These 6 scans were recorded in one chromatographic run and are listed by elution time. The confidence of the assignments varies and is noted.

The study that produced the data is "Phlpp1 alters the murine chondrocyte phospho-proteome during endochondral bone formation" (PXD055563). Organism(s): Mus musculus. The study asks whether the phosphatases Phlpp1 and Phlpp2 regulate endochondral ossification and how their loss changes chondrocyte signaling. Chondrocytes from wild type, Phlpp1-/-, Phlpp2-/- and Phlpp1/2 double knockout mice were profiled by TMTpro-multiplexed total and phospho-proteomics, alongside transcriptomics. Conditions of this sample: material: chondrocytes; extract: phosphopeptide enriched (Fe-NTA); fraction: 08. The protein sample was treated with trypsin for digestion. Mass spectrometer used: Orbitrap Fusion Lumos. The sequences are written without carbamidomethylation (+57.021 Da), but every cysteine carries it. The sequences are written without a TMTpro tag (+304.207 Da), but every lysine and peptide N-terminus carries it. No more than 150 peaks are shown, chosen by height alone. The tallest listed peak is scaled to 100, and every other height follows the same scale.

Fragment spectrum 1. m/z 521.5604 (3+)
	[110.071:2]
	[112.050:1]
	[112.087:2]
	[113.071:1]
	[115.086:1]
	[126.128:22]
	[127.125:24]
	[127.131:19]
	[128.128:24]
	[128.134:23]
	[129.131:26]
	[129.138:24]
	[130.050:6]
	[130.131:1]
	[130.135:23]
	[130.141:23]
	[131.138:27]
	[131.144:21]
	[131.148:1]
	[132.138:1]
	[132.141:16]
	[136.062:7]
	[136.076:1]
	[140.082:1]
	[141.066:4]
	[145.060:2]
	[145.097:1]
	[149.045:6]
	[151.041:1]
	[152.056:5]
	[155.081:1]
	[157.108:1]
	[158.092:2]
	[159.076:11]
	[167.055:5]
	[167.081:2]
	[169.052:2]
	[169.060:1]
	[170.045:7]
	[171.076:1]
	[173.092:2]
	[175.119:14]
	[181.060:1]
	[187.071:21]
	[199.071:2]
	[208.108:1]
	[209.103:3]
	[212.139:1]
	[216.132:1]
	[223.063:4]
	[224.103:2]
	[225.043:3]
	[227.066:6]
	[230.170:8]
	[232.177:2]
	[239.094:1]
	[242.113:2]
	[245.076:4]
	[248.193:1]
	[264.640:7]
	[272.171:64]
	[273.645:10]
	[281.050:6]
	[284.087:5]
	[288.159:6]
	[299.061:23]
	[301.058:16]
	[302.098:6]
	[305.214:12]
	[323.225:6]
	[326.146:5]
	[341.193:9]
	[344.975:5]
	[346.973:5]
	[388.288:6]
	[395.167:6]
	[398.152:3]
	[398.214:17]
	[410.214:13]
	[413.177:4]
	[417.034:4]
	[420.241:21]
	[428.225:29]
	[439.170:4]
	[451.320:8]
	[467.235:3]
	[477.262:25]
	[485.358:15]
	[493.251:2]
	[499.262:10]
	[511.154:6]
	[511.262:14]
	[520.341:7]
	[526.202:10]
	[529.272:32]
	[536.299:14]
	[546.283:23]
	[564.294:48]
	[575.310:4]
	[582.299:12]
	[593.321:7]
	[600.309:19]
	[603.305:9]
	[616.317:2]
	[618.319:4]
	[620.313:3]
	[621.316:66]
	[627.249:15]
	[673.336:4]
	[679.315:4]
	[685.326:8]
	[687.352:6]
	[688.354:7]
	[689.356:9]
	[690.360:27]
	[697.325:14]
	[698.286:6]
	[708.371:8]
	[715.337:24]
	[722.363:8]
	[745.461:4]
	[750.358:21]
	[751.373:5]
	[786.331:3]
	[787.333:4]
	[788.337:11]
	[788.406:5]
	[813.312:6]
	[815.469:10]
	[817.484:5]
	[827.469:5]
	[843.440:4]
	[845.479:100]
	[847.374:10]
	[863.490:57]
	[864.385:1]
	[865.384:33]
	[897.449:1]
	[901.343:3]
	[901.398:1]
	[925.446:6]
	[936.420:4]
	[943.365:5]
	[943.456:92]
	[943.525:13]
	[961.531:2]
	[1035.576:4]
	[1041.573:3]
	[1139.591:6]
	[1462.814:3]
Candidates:
- DGSGEDATSS(+79.97)PR, probability 99%
Modifications: phosphorylation on S10
Cleavages seen: 11 of 11
Residues whose order the peaks leave open: none
What each peak is:
- 112.087: imm(R-NH3)
- 126.128: reporter ion
- 127.125: reporter ion
- 127.131: reporter ion
- 128.128: reporter ion
- 128.134: reporter ion
- 129.131: reporter ion
- 129.138: reporter ion
- 130.131: reporter ion
- 130.135: reporter ion
- 130.141: reporter ion
- 131.138: reporter ion
- 131.144: reporter ion
- 131.148: reporter ion
- 132.138: reporter ion
- 132.141: reporter ion
- 157.108: y1-H2O
- 158.092: y1-NH3
- 175.119: y1
- 272.171: y2
- 284.087: int(GED-H2O)
- 302.098: int(GED)
- 305.214: whole tag
- 341.193: y3-H3PO4
- 398.152: y7-H2O²⁺
- 420.241: b1
- 428.225: y4-H3PO4
- 439.170: y3
- 477.262: b2
- 526.202: y4
- 529.272: y5-H3PO4
- 536.299: a3
- 546.283: b3-H2O
- 564.294: b3
- 593.321: a4
- 600.309: y6-H3PO4
- 603.305: b4-H2O
- 621.316: b4
- 627.249: y5
- 698.286: y6
- 715.337: y7-H3PO4
- 722.363: a5
- 750.358: b5
- 813.312: y7
- 847.374: b6-H2O
- 865.384: b6
- 901.398: y9-H3PO4
- 936.420: b7

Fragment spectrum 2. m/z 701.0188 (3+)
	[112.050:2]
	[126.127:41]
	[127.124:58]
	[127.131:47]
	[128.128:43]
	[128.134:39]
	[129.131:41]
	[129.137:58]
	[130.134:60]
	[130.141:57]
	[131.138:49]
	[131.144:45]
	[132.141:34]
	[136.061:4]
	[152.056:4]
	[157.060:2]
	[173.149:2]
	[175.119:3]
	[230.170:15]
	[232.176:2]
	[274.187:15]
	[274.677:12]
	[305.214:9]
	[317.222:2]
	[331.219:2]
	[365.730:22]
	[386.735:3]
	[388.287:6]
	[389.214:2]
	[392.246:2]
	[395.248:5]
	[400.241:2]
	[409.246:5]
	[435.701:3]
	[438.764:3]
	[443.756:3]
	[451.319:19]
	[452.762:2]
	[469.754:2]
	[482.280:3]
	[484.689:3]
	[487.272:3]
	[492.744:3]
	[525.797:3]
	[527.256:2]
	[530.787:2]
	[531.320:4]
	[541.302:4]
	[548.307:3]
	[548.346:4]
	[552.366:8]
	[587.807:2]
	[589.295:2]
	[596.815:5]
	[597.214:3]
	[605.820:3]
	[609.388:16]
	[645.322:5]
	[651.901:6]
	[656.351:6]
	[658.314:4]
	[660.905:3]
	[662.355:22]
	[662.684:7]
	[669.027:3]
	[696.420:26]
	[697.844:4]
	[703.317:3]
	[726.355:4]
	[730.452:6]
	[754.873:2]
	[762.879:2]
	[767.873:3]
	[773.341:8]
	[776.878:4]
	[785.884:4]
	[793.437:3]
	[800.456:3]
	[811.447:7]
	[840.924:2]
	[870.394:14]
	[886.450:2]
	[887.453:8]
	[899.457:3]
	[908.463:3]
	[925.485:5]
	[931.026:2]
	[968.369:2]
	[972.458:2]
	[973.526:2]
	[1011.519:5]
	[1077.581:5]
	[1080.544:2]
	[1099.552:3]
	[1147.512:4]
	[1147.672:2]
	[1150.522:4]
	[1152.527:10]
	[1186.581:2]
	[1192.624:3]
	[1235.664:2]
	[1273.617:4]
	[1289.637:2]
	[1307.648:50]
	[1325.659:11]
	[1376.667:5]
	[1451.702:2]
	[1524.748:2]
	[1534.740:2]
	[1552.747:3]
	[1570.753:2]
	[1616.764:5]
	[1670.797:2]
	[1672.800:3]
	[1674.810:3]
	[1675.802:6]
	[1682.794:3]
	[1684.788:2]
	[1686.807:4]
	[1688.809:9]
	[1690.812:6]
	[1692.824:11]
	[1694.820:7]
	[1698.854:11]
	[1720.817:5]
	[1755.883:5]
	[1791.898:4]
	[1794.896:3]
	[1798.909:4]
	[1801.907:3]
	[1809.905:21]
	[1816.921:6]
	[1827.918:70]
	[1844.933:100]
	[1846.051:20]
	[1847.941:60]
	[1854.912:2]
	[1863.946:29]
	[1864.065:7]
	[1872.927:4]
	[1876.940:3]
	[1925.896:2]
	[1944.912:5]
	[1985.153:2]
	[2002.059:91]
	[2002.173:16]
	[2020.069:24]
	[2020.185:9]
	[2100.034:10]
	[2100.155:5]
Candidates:
- SRLS(+79.97)SSSSNDSGTK, probability 98%
Modifications: phosphorylation on S4
Cleavages seen: 12 of 13
Residues whose order the peaks leave open: none
What each peak is:
- 126.127: reporter ion
- 127.124: reporter ion
- 127.131: reporter ion
- 128.128: reporter ion
- 128.134: reporter ion
- 129.131: reporter ion
- 129.137: reporter ion
- 130.134: reporter ion
- 130.141: reporter ion
- 131.138: reporter ion
- 131.144: reporter ion
- 132.141: reporter ion
- 274.677: b2²⁺
- 305.214: whole tag
- 331.219: b3²⁺
- 365.730: b4-H3PO4²⁺
- 392.246: b1
- 409.246: b5-H3PO4²⁺
- 451.319: y1
- 452.762: b6-H3PO4²⁺
- 492.744: b6-H2O²⁺
- 531.320: b2-NH3
- 548.346: b2
- 552.366: y2
- 596.815: b9-H3PO4²⁺
- 609.388: y3
- 696.420: y4
- 697.844: b11-H3PO4²⁺
- 703.317: b10²⁺
- 726.355: b12-H3PO4²⁺
- 730.452: b4-H3PO4
- 776.878: b13-H3PO4²⁺
- 793.437: y5-H2O
- 811.447: y5
- 908.463: y6-NH3
- 925.485: y6
- 1099.552: y8
- 1186.581: y9
- 1192.624: b9-H3PO4
- 1273.617: y10
- 1307.648: b10-H3PO4
- 1451.702: b12-H3PO4
- 1552.747: b13-H3PO4

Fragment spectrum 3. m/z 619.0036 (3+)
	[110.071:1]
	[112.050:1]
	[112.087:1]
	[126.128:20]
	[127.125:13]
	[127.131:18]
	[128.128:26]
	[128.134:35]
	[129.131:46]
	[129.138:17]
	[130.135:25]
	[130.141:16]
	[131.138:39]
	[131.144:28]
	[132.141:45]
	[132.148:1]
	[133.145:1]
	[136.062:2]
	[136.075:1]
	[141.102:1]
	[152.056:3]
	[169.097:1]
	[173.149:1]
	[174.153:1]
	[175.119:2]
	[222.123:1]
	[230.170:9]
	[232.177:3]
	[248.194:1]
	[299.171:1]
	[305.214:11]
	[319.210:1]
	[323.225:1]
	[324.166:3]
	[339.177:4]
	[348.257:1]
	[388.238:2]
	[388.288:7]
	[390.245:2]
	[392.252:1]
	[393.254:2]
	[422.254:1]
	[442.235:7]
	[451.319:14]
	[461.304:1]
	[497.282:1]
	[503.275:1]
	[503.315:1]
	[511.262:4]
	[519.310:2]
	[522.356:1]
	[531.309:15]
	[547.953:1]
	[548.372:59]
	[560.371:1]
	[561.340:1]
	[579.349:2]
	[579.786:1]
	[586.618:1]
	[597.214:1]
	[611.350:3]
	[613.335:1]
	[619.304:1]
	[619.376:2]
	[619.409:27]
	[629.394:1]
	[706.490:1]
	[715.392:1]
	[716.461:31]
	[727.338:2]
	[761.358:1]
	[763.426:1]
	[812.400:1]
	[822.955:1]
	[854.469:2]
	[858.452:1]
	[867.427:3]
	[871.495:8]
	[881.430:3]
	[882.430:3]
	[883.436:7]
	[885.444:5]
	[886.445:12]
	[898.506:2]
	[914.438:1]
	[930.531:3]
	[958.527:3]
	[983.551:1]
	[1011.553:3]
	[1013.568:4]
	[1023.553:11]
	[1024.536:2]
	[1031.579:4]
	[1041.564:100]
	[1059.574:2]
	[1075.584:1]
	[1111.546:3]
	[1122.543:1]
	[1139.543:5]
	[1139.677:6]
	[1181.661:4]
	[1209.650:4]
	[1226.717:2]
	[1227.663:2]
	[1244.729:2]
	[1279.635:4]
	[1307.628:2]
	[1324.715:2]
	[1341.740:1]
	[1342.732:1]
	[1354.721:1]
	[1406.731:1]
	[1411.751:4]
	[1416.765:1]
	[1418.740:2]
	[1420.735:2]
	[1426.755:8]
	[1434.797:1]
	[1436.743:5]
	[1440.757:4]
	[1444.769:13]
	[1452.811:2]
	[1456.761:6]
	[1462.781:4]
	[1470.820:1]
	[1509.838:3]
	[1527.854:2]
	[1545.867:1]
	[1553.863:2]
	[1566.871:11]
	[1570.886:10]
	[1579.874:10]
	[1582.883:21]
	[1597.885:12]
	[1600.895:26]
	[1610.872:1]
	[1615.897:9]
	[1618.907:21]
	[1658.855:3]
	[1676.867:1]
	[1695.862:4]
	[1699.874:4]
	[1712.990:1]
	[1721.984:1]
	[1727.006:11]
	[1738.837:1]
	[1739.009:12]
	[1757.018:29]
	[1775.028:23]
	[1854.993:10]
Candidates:
- PEPSRST(+79.97)PAPK, probability 95%
Modifications: phosphorylation on T7
Cleavages seen: 7 of 10
Residues whose order the peaks leave open: P1-E2, P3-S4, P8-A9
What each peak is:
- 112.087: imm(R-NH3)
- 126.128: reporter ion
- 127.125: reporter ion
- 127.131: reporter ion
- 128.128: reporter ion
- 128.134: reporter ion
- 129.131: reporter ion
- 129.138: reporter ion
- 130.135: reporter ion
- 130.141: reporter ion
- 131.138: reporter ion
- 131.144: reporter ion
- 132.141: reporter ion
- 132.148: reporter ion
- 133.145: reporter ion
- 305.214: whole tag
- 442.235: y9³⁺
- 451.319: y1
- 503.315: a2
- 531.309: b2
- 548.372: y2
- 715.392: b4
- 716.461: y4
- 854.469: b5-NH3
- 871.495: b5
- 930.531: a6
- 958.527: b6
- 1041.564: b7-H3PO4
- 1111.546: a7
- 1139.543: b7
- 1209.650: b9-H3PO4
- 1226.717: y9-H3PO4
- 1279.635: a9
- 1307.628: b9
- 1854.993: p

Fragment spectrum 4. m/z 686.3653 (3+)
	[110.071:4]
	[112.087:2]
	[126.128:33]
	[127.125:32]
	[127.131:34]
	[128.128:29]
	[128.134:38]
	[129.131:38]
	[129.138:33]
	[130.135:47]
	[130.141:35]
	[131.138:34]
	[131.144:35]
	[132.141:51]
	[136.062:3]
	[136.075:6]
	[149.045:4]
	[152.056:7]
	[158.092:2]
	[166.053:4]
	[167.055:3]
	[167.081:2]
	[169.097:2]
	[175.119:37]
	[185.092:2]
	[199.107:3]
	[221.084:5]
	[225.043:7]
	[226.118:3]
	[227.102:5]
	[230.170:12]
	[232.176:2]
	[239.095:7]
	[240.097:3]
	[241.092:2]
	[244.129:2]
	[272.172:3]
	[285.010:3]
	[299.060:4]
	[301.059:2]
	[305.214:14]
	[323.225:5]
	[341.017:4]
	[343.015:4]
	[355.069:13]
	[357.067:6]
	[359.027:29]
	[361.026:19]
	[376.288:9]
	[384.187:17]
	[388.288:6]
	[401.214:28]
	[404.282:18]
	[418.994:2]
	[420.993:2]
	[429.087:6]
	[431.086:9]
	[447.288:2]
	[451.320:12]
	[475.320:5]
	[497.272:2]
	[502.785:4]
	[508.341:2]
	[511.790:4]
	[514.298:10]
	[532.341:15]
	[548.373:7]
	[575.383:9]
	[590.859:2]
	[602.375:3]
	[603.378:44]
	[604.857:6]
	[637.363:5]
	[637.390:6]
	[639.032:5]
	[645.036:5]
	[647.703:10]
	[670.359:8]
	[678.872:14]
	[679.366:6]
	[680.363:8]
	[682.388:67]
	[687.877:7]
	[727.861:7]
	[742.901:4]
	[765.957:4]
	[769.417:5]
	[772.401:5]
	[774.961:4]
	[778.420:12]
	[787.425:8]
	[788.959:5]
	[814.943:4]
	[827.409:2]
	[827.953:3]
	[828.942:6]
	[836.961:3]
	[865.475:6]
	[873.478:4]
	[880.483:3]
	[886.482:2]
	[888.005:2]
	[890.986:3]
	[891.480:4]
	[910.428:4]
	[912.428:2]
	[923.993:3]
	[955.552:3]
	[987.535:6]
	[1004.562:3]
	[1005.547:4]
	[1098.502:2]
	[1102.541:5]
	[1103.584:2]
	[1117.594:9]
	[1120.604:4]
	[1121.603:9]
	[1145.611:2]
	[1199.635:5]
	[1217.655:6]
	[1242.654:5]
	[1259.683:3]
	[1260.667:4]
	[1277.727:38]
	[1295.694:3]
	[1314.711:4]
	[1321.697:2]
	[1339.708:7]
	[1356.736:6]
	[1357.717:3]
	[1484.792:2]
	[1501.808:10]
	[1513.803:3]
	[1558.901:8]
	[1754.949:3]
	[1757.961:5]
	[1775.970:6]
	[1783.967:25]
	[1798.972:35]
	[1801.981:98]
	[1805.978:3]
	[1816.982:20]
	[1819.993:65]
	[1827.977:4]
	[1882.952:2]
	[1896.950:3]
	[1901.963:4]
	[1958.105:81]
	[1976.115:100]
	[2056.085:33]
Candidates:
- VAGAPPGTPRS(+79.97)PALPER, probability 80%
- VAGAPPGT(+79.97)PRSPALPER, probability 15%
What each peak is, taking the likeliest candidate:
- 112.087: imm(R-NH3)
- 126.128: reporter ion
- 127.125: reporter ion
- 127.131: reporter ion
- 128.128: reporter ion
- 128.134: reporter ion
- 129.131: reporter ion
- 129.138: reporter ion
- 130.135: reporter ion
- 130.141: reporter ion
- 131.138: reporter ion
- 131.144: reporter ion
- 132.141: reporter ion
- 158.092: y1-NH3
- 175.119: y1
- 226.118: int(GAP)
- 305.214: whole tag
- 376.288: a1
- 384.187: y3-NH3
- 401.214: y3
- 404.282: b1
- 475.320: b2
- 497.272: y4-NH3
- 502.785: y9-H3PO4²⁺
- 514.298: y4
- 532.341: b3
- 575.383: a4
- 603.378: b4
- 604.857: b10²⁺
- 678.872: y13-H3PO4²⁺
- 680.363: p-H2O³⁺
- 682.388: y6
- 727.861: y13²⁺
- 742.901: y15-H3PO4²⁺
- 772.401: b13²⁺
- 778.420: y16-H3PO4²⁺
- 827.409: y16²⁺
- 828.942: b14²⁺
- 955.552: b8
- 1004.562: y9-H3PO4
- 1102.541: y9
- 1259.683: y12-H3PO4
- 1277.727: b11-H3PO4
- 1356.736: y13-H3PO4
- 1484.792: y15-H3PO4
- 1558.901: b14-H3PO4

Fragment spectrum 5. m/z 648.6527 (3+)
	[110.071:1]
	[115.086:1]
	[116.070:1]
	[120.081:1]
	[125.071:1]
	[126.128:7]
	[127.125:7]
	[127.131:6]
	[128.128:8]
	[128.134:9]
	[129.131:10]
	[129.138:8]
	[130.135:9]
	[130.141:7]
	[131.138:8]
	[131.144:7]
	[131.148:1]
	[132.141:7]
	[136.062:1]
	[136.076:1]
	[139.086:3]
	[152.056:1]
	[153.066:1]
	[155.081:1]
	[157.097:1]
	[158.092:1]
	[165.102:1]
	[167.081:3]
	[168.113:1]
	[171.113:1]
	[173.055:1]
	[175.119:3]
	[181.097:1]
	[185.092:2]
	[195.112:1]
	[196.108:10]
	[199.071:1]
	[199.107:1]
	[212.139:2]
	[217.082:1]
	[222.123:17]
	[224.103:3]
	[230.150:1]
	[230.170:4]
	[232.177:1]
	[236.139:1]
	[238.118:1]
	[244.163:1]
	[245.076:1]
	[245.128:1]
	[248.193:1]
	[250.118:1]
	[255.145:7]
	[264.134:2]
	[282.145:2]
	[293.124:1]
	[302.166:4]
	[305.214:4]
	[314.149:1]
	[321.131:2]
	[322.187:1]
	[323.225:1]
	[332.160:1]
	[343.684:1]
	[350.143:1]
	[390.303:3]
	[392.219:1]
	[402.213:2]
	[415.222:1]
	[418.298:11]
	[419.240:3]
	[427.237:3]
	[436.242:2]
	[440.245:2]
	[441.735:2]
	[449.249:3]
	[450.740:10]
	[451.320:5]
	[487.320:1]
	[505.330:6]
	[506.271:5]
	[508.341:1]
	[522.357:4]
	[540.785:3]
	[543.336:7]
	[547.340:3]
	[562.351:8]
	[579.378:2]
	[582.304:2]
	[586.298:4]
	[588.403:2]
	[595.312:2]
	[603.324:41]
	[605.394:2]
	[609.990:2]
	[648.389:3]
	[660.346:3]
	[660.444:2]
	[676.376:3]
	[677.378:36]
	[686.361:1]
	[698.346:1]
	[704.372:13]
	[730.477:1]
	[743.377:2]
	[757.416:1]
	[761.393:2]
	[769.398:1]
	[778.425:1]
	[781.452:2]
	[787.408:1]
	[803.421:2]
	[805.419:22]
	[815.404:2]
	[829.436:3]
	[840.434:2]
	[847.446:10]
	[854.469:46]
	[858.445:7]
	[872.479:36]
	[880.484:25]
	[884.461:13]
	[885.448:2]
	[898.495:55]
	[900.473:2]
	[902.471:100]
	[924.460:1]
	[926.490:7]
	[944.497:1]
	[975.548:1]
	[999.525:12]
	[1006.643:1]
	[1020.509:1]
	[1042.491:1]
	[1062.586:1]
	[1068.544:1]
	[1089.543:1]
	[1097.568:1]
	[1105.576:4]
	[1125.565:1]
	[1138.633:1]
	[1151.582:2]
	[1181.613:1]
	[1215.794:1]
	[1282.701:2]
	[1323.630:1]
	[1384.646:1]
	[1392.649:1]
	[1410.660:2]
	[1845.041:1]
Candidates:
- LSGDTS(+79.97)PPTTPSFPR, probability 99%
Modifications: phosphorylation on S6
Cleavages seen: 13 of 14
Residues whose order the peaks leave open: F13-P14
What each peak is:
- 120.081: imm(F)
- 126.128: reporter ion
- 127.125: reporter ion
- 127.131: reporter ion
- 128.128: reporter ion
- 128.134: reporter ion
- 129.131: reporter ion
- 129.138: reporter ion
- 130.135: reporter ion
- 130.141: reporter ion
- 131.138: reporter ion
- 131.144: reporter ion
- 131.148: reporter ion
- 132.141: reporter ion
- 157.097: int(PS-CO)
- 158.092: y1-NH3
- 167.081: int(PS-H2O)
- 171.113: int(PT-CO)
- 173.055: int(GD)
- 175.119: y1
- 181.097: int(PT-H2O)
- 185.092: int(PS)
- 195.112: int(PP)
- 199.071: int(DT-H2O)
- 199.107: int(PT)
- 217.082: int(DT)
- 245.128: y4-NH3²⁺
- 255.145: y2-NH3
- 302.166: y5²⁺
- 305.214: whole tag
- 314.149: int(PSF-H2O)
- 332.160: int(PSF)
- 343.684: y6-H2O²⁺
- 390.303: a1
- 402.213: y3-NH3
- 418.298: b1
- 419.240: y3
- 487.320: b2-H2O
- 505.330: b2
- 506.271: y4
- 562.351: b3
- 586.298: y5-NH3
- 603.324: y5
- 677.378: b4
- 686.361: y6-H2O
- 704.372: y6
- 778.425: b5
- 787.408: y7-H2O
- 805.419: y7
- 847.446: b6-H3PO4
- 884.461: y8-H2O
- 885.448: y8-NH3
- 902.471: y8
- 944.497: b7-H3PO4
- 999.525: y9
- 1068.544: y10-H3PO4

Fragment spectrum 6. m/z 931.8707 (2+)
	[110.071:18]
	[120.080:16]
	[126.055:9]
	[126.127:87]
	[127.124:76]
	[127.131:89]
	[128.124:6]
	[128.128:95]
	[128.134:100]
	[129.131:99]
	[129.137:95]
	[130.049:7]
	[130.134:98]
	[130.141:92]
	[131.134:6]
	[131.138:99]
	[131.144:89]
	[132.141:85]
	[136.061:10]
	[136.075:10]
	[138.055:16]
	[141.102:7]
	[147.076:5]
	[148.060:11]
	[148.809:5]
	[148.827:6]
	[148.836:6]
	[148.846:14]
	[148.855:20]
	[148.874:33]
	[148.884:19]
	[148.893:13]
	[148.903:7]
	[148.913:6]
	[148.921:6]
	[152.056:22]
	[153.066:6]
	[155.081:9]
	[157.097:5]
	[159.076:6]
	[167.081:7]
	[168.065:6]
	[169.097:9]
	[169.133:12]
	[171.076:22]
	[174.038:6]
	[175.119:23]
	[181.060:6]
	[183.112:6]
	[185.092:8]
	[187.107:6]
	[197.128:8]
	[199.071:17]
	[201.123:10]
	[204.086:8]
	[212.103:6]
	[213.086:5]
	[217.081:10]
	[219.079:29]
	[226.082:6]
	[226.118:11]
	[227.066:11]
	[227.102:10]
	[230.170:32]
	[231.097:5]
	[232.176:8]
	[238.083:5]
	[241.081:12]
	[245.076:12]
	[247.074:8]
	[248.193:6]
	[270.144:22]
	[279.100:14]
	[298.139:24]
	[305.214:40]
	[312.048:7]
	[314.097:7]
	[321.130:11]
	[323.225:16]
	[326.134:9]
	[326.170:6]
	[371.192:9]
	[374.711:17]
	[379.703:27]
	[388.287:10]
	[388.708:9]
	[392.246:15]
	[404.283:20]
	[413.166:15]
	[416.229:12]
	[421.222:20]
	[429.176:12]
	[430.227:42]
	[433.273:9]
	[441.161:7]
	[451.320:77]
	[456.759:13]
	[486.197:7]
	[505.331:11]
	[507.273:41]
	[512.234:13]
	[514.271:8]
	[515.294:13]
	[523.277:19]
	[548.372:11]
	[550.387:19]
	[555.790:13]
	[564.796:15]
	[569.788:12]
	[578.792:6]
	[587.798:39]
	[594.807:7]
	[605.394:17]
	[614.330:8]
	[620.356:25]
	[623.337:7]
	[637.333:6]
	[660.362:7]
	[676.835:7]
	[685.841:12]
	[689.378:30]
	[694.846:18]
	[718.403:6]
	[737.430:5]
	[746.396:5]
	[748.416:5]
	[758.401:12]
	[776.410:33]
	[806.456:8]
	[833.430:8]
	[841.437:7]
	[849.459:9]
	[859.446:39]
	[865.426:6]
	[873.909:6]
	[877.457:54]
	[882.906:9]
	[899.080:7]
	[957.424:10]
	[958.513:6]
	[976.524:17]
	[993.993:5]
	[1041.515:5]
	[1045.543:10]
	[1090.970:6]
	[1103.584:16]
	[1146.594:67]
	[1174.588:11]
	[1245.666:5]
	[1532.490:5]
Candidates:
- SDIS(+79.97)STVS(+79.97)EVDME, probability 90%
- SDISS(+79.97)TVS(+79.97)EVDME, probability 5%
Modifications: phosphorylation on S4 and phosphorylation on S8
Cleavages seen: 5 of 12
Residues whose order the peaks leave open: S4-D11
What each peak is, taking the likeliest candidate:
- 126.127: reporter ion
- 127.124: reporter ion
- 127.131: reporter ion
- 128.124: reporter ion
- 128.128: reporter ion
- 128.134: reporter ion
- 129.131: reporter ion
- 129.137: reporter ion
- 130.049: y1-H2O
- 130.134: reporter ion
- 130.141: reporter ion
- 131.134: reporter ion
- 131.138: reporter ion
- 131.144: reporter ion
- 132.141: reporter ion
- 148.060: y1
- 279.100: y2
- 305.214: whole tag
- 392.246: b1
- 507.273: b2
- 620.356: b3
- 689.378: b4-H3PO4
- 776.410: b5-H3PO4
- 877.457: b6-H3PO4
- 957.424: b6-H2O
- 976.524: b7-H3PO4